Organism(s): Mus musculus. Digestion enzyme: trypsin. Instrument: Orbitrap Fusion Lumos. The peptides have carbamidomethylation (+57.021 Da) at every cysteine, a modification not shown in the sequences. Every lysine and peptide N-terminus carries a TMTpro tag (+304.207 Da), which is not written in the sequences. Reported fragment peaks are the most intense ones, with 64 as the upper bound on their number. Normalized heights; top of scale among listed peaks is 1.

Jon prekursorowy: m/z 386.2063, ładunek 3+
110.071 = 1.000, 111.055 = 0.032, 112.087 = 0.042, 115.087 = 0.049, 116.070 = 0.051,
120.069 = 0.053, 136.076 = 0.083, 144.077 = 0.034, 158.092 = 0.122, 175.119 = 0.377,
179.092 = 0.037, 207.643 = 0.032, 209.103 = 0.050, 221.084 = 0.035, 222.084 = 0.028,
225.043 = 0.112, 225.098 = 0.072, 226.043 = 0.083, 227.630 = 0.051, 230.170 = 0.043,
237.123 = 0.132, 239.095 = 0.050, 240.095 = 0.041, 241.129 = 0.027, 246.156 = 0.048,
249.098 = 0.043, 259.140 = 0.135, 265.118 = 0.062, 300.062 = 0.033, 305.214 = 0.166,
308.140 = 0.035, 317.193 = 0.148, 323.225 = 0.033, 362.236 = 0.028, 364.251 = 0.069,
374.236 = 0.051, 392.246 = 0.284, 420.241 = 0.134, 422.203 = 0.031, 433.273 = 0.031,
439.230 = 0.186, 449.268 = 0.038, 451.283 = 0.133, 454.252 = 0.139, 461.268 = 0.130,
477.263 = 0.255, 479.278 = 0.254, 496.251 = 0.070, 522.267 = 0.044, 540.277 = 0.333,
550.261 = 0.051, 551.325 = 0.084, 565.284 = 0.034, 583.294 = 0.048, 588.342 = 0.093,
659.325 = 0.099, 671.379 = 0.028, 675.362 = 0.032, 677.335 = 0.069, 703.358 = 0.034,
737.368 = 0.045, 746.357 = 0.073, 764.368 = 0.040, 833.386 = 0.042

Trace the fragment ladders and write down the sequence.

Since the precursor at m/z 386.2063 has charge 3+, its neutral mass is 1155.597 Da.

The y series is read from the C-terminus and starts from water plus a proton (19.018):
y1 175.119: +156.101 = R
y2 246.156: +71.037 = A
y3 317.193: +71.037 = A
y4 454.252: +137.059 = H
y5 583.294: +129.042 = E
y7 737.368: +154.074 = a gap that may be G + P (this step gives no order)
Subtract the last y ion from the whole peptide (MH+): 419.24 = D with the terminal +304.21

Starting from a proton (1.007), the b series reads from the N-terminus:
b1 420.241: +419.234 = D with the terminal +304.21
b2 477.263: +57.022 = G
b4 703.358: +226.095 = a gap that may be E + P (this step gives no order)

Across the two ladders, b 477.263 to the complement of y 583.294: 97.05 = P

The peptide comes out as DGPEHAAR, calculated mass 1155.596 Da.

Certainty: 0.99
Matched peaks: 175.119 is y1, 246.156 is y2, 317.193 is y3, 454.252 is y4, 227.630 is y4^2+, 583.294 is y5, 737.368 is y7, 420.241 is b1, 477.263 is b2, 703.358 is b4, 158.092 is y1-NH3, 565.284 is y5-H2O, 392.246 is a1, 449.268 is a2, 675.362 is a4, 209.103 is internal HA, 110.071 is imm(H), 112.087 is imm(R-NH3), 305.214 is tag ion